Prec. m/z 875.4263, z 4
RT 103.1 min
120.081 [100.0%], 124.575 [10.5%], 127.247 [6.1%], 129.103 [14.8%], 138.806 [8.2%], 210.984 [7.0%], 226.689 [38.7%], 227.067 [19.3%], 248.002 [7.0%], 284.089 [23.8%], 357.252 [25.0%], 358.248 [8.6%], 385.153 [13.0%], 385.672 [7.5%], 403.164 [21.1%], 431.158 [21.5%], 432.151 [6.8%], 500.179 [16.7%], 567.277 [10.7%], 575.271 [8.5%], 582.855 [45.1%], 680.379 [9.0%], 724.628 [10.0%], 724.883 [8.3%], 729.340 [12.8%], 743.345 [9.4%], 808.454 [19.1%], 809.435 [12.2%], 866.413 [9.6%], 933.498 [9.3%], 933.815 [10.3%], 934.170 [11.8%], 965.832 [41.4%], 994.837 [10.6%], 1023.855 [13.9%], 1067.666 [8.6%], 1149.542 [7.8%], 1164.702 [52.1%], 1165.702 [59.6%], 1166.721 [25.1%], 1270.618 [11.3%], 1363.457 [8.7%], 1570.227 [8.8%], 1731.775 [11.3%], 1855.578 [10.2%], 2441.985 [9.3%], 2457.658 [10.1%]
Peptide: EN[Ammonia-loss]GFSSPPQIKDEPEDDGYFVPPKEDIKPLK (toss-up, 40%)
Observed mass: 3497.676 Da
Assigned peaks:
357.252 y3
1164.702 y10
582.855 y10(2+)
227.067 b2
284.089 b3
431.158 b4
129.103 y1-H2O
500.179 b5-H2O
403.164 a4
567.277 PPKED internal
120.081 immonium F
1165.702 y10 iso1

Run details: The sample analysed here came from Homo sapiens. Enzymatic digestion was performed using trypsin. How were the spectra acquired? On Orbitrap Exploris 480, using HCD.